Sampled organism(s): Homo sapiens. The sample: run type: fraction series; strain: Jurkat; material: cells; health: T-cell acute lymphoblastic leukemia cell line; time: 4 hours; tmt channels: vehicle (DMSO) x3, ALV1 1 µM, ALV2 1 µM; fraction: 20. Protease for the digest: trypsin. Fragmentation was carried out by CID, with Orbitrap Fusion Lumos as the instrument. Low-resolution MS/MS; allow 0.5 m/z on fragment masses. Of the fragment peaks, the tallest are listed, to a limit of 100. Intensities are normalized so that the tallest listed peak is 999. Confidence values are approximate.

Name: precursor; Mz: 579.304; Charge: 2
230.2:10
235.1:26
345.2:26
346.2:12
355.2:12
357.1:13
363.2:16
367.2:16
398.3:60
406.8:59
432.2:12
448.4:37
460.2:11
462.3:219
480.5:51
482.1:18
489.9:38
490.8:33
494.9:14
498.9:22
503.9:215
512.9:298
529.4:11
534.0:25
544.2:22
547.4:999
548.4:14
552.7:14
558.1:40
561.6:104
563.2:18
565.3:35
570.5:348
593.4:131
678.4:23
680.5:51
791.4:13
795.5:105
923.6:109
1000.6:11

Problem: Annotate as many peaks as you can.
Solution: 235.1 = y2+ +TD | 363.2 = y3+ +Q | 565.3 = y5+ +SD | 678.4 = y6+ +L | 480.5 = b2+ +[TMT6plex]-HL | 593.4 = b3+ +L | 680.5 = b4+ +S | 795.5 = b5+ +D | 398.3 = b5++ | 923.6 = b6+ +Q | 512.9 = b7++ +T | 345.2 = y3-H2O+ | 462.3 = b2-H2O+ | 503.9 = b7-H2O++ | 570.5 = prec-H2O++

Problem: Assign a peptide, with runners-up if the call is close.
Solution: [TMT6plex]-HLLSDQTD
Reliability: firm, 99%
Lower-ranked matches: -

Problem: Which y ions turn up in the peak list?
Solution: y2, y3, y5 and y6.

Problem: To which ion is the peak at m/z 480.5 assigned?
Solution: You are looking at b2+ at m/z 480.5, which corresponds to the first 2 residues (HL), charge 1+.